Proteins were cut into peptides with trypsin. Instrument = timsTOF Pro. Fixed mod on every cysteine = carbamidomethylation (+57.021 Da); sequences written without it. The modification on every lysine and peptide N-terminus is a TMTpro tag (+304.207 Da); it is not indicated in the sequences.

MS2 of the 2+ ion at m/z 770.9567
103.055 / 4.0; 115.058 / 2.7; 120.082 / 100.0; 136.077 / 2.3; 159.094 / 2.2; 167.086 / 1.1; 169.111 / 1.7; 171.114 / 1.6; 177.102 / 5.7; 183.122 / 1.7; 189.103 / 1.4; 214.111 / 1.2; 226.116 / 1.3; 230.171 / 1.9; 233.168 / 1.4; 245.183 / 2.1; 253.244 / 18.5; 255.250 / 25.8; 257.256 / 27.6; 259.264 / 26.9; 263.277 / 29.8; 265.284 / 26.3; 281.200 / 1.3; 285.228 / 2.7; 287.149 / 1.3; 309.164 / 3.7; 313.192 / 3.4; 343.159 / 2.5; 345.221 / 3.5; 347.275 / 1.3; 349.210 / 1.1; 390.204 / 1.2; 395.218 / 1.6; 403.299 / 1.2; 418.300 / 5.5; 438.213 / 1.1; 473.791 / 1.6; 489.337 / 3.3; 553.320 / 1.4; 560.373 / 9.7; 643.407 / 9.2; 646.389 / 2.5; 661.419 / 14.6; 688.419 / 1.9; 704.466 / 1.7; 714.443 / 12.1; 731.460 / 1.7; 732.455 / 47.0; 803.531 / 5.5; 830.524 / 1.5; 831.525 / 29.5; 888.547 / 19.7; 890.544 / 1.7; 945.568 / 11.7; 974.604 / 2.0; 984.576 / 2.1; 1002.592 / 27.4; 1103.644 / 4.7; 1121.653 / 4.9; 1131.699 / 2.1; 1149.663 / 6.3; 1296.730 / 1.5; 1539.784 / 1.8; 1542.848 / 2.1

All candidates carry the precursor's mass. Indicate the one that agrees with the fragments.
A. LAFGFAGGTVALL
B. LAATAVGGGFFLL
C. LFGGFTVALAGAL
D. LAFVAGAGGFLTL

Choose B, LAATAVGGGFFLL.

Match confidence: high, 99%
Assigned peaks:
120.082,imm. F
171.114,int AV
245.183,y2
418.300,b1
489.337,b2
560.373,b3
643.407,b4-18
661.419,b4
704.466,a5
714.443,b5-18
732.455,b5
803.531,a6
831.525,b6
888.547,b7
945.568,b8
984.576,b9-18
1002.592,b9
1149.663,b10
1296.730,b11